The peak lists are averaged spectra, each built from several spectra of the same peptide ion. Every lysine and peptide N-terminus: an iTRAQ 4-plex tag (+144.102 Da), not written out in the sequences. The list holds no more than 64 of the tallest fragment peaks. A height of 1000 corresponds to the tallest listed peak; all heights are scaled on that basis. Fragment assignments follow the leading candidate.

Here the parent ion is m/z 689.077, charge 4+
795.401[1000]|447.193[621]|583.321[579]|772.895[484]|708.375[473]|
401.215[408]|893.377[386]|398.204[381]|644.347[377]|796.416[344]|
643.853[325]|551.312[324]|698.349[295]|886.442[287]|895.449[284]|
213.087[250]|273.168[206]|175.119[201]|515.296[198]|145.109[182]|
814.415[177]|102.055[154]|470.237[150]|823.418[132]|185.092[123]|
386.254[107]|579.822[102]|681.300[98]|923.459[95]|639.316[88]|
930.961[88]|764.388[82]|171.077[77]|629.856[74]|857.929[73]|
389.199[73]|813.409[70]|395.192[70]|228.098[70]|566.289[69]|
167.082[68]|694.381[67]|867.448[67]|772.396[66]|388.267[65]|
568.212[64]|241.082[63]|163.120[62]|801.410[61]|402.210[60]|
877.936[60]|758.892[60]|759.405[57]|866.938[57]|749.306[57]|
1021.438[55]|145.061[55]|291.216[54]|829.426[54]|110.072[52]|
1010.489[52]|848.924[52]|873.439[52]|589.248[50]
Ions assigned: 175.119: y1 +R, 401.215: y3 +PE, 568.212: y4 +S[Phospho], 681.300: y5 +L, 893.377: y7 +PD, 447.193: y7++, 1021.438: y9 +GA, 273.168: b1 +Q, 386.254: b2 +L, 515.296: b3 +E, 829.426: b6 +EGQ, 551.312: b7++ +K, 579.822: b8++ +G, 643.853: b9++ +Q, 708.375: b10++ +E, 772.895: b11++ +E, 823.418: b12++ +T, 866.938: b13++ +S, 895.449: b14++ +G, 930.961: b15++ +A, 470.237: y4-H3PO4, 583.321: y5-H3PO4, 698.349: y6-H3PO4, 795.401: y7-H3PO4, 398.204: y7-H3PO4++, 923.459: y9-H3PO4, 1010.489: y10-H3PO4, 764.388: b11-NH3++, 814.415: b12-H2O++, 857.929: b13-H2O++, 886.442: b14-H2O++, 145.061: int(SG), 185.092: int(PD-CO), 213.087: int(PD), 102.055: immonium E, 145.109: tag ion, 644.347: b9++ iso1, 796.416: y7-H3PO4 iso1, 867.448: b13++ iso1
Rank 1: QLEEGQKGQEETSGAPDLS[Phospho]PER
Estimated probability: 0.99
Competing matches: -
Mods: phosphorylation on S19
Calculated monoisotopic mass: 2752.2796 Da
Protein: Apolipoprotein B receptor (Apobr, Q8VBT6)
Position in protein: 466-487
Order not fixed by the main ion series: E4-Q6, P16-D17, P20-E21

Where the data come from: Taxonomy: Mus musculus. Frag. method: HCD.